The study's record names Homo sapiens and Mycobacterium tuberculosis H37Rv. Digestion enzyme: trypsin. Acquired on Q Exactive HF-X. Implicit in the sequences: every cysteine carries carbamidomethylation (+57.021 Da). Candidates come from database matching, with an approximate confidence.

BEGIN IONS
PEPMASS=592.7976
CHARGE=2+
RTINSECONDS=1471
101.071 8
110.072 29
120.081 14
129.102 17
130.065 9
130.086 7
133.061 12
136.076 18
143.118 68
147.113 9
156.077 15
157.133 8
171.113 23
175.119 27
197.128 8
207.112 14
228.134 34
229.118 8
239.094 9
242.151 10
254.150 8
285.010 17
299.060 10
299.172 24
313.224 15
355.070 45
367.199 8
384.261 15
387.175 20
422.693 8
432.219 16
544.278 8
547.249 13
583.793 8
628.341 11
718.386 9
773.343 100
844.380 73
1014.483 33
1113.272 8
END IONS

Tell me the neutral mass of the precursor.
It comes to 1183.581 Da, via (m/z − 1.00728) × 2.

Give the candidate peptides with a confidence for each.
GIGIAPEDQER, firm

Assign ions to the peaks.
m/z 773.34: y(6)
m/z 844.38: y(7)
m/z 143.12: a(2)
m/z 228.13: b(3)
m/z 1014.48: y(9)
m/z 175.12: y(1)
m/z 171.11: b(2)
m/z 387.18: y(6)(2+)
m/z 432.22: y(3)
m/z 547.25: y(4)
m/z 242.15: int. GIA
m/z 101.07: Imm-Q
m/z 422.69: y(7)(2+)
m/z 583.79: prec-H2O(2+)

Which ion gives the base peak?
The peak at m/z 773.343 comes from y(6), that is, the last 6 residues (PEDQER), charge 1+.

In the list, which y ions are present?
y1, y3, y4, y6, y7 and y9.

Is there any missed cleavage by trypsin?
No site was missed.